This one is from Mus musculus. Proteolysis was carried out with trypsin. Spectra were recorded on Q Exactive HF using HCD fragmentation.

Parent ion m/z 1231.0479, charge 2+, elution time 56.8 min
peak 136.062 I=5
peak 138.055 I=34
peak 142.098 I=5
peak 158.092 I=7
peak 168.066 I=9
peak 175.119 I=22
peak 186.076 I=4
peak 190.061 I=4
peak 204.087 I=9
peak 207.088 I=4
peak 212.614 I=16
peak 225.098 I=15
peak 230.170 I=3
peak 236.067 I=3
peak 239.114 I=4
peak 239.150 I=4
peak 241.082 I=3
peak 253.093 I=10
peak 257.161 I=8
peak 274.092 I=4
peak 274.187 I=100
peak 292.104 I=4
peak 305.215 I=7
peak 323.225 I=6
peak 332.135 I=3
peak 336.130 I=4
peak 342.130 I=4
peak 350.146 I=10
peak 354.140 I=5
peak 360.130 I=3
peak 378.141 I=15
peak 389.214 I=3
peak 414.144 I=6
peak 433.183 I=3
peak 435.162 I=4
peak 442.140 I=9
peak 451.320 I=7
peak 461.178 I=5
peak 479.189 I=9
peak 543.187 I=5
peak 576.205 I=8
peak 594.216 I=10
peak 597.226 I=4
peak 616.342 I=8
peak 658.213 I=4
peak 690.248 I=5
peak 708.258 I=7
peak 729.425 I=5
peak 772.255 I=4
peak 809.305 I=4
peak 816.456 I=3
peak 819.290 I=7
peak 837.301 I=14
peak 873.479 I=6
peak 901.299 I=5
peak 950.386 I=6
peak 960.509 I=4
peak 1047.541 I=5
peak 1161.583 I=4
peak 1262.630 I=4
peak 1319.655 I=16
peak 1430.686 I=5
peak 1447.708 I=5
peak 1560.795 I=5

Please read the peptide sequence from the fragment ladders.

Converting the precursor at m/z 1231.0479 (2+) to neutral mass gives 2460.081 Da.

y ions in order from the C-terminus, measured from water plus a proton (19.018):
y1 175.119: +156.101 = R
y2 274.187: +99.068 = V
y3 389.214: +115.027 = D
y ion 616.342: +227.128 = a gap that fits A + R, or L/I + N, or Q + V (order open)
y ion 729.425: +113.083 = L/I
y ion 816.456: +87.031 = S
y ion 873.479: +57.023 = G
y ion 960.509: +87.030 = S
y ion 1047.541: +87.032 = S
y ion 1161.583: +114.042 = N
y ion 1262.630: +101.047 = T
y ion 1319.655: +57.025 = G
y ion 1447.708: +128.053 = Q
y ion 1560.795: +113.087 = L/I
Gap between the last y ion and the whole peptide (MH+): 900.29 = an unread stretch

With a proton (1.007) as the starting point, the b ladder from the N-terminus reads:
b ion 442.140: +441.133 = an unread stretch
b ion 543.187: +101.047 = T
b ion 658.213: +115.026 = D
b ion 772.255: +114.042 = N
b ion 901.299: +129.044 = E

That gives (441.133 Da)TDNELQGTNSSGSL(227.128 Da)DVR; these steps do not settle the rest. L stands for leucine or isoleucine, which have the same mass.

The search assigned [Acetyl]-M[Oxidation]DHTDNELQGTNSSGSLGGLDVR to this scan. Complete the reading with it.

441.133 Da is [Acetyl]-M[Oxidation]DH, whose residues add up to 441.132.
227.128 Da is GGL, whose residues add up to 227.127.
Calculated mass 2460.082 Da; observed 2460.081 Da.

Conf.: 0.99
Peaks accounted for:
- y1 +R, 175.119
- y2 +V, 274.187
- y3 +D, 389.214
- y6 +GGL, 616.342
- y7 +L, 729.425
- y8 +S, 816.456
- y9 +G, 873.479
- y10 +S, 960.509
- y11 +S, 1047.541
- y12 +N, 1161.583
- y13 +T, 1262.630
- y14 +G, 1319.655
- y15 +Q, 1447.708
- y16 +L, 1560.795
- b3 +[Acetyl]-M[Oxidation]DH, 442.140
- b4 +T, 543.187
- b5 +D, 658.213
- b6 +N, 772.255
- b7 +E, 901.299
- y1-NH3, 158.092
- y2-NH3, 257.161
- y15-NH3, 1430.686
- b2-CH4SO, 241.082
- b3-CH4SO, 378.141
- b4-CH4SO, 479.189
- b5-CH4SO, 594.216
- b6-CH4SO, 708.258
- b7-CH4SO, 837.301
- b8-CH4SO, 950.386
- a3, 414.144
- internal-DH-CO, 225.098
- internal-HT, 239.114
- internal-DH, 253.093
- internal-DHT-H2O, 336.130
- internal-DHT, 354.140